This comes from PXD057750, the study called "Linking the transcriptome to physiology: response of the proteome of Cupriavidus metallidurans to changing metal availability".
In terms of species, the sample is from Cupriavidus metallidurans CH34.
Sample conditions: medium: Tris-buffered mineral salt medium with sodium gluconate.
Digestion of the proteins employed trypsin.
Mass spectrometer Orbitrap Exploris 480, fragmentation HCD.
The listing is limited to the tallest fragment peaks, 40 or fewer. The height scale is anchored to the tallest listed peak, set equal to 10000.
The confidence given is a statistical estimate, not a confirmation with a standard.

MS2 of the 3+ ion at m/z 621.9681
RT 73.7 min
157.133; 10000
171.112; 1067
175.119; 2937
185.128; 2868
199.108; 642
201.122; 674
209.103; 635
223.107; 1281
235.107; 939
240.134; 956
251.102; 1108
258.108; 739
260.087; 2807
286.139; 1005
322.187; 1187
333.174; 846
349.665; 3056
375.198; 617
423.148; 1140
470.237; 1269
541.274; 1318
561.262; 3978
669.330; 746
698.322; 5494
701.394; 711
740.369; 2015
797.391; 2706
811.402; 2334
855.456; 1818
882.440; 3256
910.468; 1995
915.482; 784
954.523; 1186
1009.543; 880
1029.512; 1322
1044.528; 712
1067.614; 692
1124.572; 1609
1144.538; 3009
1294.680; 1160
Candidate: AIYSGDLN(deam)FAAAQAHADK
Confidence: secure, 98%
Molecular formula: C82H122N22O28 | Calculated mass: 1862.8799 Da | Mass error: +1.4 ppm | From protein: 1-(5-phosphoribosyl)-5-[(5-phosphoribosylamino)methylideneamino] imidazole-4-carboxamide isomerase (hisA, Q1LIB1) | Residues: 226-243 | Measured neutral mass: 1862.882 Da
Interpreted peaks:
157.133,a(2)
185.128,b(2)
260.087,SGD internal
286.139,GDL internal
333.174,y(3)
423.148,YSGD internal
470.237,y(4)
541.274,y(5)
669.330,y(6)
740.369,y(7)
811.402,y(8)
882.440,y(9)
1029.512,y(10)
1144.538,y(11)